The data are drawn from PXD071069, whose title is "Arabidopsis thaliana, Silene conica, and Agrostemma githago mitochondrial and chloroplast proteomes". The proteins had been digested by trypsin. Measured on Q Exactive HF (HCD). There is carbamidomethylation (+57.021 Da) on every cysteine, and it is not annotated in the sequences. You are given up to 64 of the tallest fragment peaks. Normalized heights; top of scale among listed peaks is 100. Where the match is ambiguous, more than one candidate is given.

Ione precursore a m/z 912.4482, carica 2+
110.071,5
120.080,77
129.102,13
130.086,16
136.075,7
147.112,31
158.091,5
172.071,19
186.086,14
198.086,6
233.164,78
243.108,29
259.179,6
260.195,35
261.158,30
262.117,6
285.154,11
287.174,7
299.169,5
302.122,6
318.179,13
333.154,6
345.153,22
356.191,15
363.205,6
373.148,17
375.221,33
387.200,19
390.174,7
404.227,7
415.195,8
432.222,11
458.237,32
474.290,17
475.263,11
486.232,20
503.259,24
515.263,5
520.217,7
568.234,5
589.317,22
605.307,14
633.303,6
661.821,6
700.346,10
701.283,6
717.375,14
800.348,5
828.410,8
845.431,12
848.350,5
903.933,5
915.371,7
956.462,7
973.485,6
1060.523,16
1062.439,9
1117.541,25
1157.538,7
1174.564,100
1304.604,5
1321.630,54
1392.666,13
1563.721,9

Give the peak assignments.
147.11 y1
260.20 y2
375.22 y3
474.29 y4
589.32 y5
717.38 y6
845.43 y7
973.49 y8
1060.52 y9
1117.54 y10
1174.56 y11
1321.63 y12
1392.67 y13
1563.72 y15
261.16 b2
318.18 b3
432.22 b4
503.26 b5
129.10 y1-H2O
130.09 y1-NH3
700.35 y6-NH3
828.41 y7-NH3
956.46 y8-NH3
1157.54 y11-NH3
1304.60 y12-NH3
415.20 b4-NH3
486.23 b5-NH3
633.30 b6-NH3
233.16 a2
404.23 a4
475.26 a5
903.93 prec-NH3 2+
158.09 int NA-CO
172.07 int GN
186.09 int NA
243.11 int GNA
262.12 int FGG
285.15 int LGN
333.15 int NAF
356.19 int LGNA
390.17 int GNAF
120.08 Imm-F

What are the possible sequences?
FLGNAFGGSQQQDVDLK
Reliability: secure

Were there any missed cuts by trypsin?
No missed sites.

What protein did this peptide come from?
Alpha/beta-Hydrolases superfamily protein (At3g10840, A4IJ41, Arabidopsis thaliana), residues 444 to 460; it is shared, with other genes numbering 3.

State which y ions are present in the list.
y1, y2, y3, y4, y5, y6, y7, y8, y9, y10, y11, y12, y13 and y15.

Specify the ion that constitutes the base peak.
The ion observed at m/z 1174.564 is y11. It represents the last 11 residues (GGSQQQDVDLK), charge 1+.